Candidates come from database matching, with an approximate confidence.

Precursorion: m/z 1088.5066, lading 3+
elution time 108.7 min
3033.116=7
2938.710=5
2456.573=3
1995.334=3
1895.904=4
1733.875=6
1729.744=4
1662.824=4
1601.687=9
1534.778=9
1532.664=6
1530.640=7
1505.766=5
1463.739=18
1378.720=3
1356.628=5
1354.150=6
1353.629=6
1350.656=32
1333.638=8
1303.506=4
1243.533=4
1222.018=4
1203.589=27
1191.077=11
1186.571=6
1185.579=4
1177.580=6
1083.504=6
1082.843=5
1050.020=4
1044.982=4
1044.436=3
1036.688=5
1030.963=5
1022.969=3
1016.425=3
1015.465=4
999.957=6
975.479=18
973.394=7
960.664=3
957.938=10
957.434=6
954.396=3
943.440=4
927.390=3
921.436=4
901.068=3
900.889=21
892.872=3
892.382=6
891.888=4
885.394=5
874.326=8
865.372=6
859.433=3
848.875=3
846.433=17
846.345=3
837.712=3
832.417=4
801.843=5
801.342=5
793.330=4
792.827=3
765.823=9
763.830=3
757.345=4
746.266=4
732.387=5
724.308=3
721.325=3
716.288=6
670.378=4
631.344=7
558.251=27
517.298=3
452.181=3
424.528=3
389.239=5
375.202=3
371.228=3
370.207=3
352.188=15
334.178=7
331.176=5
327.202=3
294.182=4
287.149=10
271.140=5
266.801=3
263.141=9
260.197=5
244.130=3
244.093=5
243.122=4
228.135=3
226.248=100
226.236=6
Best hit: DKNAEPTEC[Carbamidomethyl]EEQVAQALFDLENTNQELK [99%]
Molecular formula: C136H215N37O54S
Error: +1.3 ppm
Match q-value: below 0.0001
Observed mass: 3262.498 Da
Peak annotations:
228.135  int QV
244.093  int EN
244.130  b2
260.197  y2
271.140  int AQA
370.207  int VAQA
371.228  y3-H2O
389.239  y3
517.298  y4
558.251  b5
631.344  y5
716.288  b12^2
732.387  y6
746.266  int PTEC[Carbamidomethyl]EE
765.823  b13^2
792.827  b14-NH3^2
793.330  b14-NH3^2 13C
801.342  b14^2
801.843  b14^2 13C
846.433  y7
865.372  b15^2
885.394  b8
891.888  b16-H2O^2
892.382  b16-NH3^2
900.889  b16^2
957.434  b17^2
957.938  b17^2 13C
975.479  y8
1030.963  b18^2
1082.843  precursor-NH3^3
1185.579  y10-H2O
1186.571  y10-NH3
1203.589  y10
1303.506  b11
1333.638  y11-NH3
1350.656  y11
1353.629  y23^2
1463.739  y12
1530.640  b13
1534.778  y13
1601.687  b14
1662.824  y14
1729.744  b15
1733.875  y15

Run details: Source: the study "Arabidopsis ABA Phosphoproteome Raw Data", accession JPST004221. Sample: Arabidopsis thaliana. The peptides come from proteins digested with trypsin. Acquired on Q Exactive with HCD.